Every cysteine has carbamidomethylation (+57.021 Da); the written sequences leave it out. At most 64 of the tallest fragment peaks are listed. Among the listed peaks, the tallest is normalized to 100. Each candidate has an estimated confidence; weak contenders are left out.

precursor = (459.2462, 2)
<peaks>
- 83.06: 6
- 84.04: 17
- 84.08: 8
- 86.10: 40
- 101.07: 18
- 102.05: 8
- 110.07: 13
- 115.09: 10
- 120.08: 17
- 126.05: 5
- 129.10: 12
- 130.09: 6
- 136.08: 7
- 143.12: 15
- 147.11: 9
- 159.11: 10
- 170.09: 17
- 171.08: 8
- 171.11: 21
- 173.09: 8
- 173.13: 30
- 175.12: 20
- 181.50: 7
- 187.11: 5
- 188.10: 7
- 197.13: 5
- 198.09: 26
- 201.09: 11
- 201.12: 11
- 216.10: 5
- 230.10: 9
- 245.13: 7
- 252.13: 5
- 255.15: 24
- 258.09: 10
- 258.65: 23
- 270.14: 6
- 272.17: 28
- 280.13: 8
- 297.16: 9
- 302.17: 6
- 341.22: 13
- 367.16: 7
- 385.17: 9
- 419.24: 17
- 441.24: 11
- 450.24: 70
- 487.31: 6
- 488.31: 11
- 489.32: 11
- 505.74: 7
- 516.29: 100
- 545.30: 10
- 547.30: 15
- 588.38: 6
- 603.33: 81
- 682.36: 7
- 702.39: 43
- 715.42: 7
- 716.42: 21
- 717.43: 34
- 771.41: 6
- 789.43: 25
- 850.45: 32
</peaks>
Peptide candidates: {"QSVSPFPR": "99%"}
Modifications: none | Error: +1.3 ppm | Explained intensity: 53% | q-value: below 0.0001
Peak identities:
imm Q-NH3: 84.04
a1+: 101.07
imm F: 120.08
int. SV-CO: 159.11
y1+: 175.12
int. SV: 187.11
a2+: 188.10
b2-H2O+: 198.09
b2+: 216.10
y2-NH3+: 255.15
y4++: 258.65
y2+: 272.17
b3-H2O+: 297.16
y5++: 302.17
b4-NH3+: 385.17
y3+: 419.24
precursor-H2O++: 450.24
y4+: 516.29
y5+: 603.33
y6+: 702.39
y7-H2O+: 771.41
y7+: 789.43

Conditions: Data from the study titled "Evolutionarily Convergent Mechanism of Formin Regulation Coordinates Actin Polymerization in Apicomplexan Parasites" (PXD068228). Material from Toxoplasma gondii ME49 was analysed. The study asks how formin 1 (FRM1) in Toxoplasma gondii is positioned at the parasite apex and regulated during the switch from intracellular replication to motility. Proteins bound to beads, likely co-purifying with FRM1, were identified by mass spectrometry; this revealed a complex with a protein methyltransferase. Sample details: strain: ME49; extract: in-gel tryptic digest. Proteins were proteolysed with trypsin. Spectra from Orbitrap Eclipse.